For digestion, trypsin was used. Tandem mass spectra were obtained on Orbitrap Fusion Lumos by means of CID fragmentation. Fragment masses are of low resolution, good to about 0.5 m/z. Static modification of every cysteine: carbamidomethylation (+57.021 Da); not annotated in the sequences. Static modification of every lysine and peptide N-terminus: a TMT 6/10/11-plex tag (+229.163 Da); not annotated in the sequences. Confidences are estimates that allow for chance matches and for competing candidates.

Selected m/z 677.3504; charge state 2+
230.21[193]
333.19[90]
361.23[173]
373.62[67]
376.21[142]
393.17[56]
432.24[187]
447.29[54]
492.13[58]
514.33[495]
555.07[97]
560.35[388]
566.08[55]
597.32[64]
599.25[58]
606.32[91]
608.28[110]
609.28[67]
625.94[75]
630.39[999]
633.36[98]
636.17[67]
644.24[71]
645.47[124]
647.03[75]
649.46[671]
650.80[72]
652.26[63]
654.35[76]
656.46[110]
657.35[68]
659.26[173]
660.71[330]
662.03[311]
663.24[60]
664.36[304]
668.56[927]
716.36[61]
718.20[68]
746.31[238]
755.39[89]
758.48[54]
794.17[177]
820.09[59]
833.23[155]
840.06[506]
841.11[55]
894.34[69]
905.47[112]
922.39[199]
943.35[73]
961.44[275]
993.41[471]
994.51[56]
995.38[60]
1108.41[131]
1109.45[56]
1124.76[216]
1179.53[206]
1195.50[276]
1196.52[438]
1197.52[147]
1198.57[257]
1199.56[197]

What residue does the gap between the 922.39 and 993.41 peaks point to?
The difference is 71.02, which corresponds to alanine (A), residue mass 71.04.

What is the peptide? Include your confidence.
MAQWSQFAR [0.99]

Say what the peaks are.
y3 = 393.17, y5 = 608.28, y7 = 922.39, y8 = 993.41, b1 = 361.23, b2 = 432.24, b3 = 560.35, b4 = 746.31, b5 = 833.23, b6 = 961.44, b7 = 1108.41, b8 = 1179.53, y3-NH3 = 376.21, y7-NH3 = 905.47, b6-H2O = 943.35, a1 = 333.19, parent-H2O++ = 668.56, y8 M+1 = 994.51, b7 M+1 = 1109.45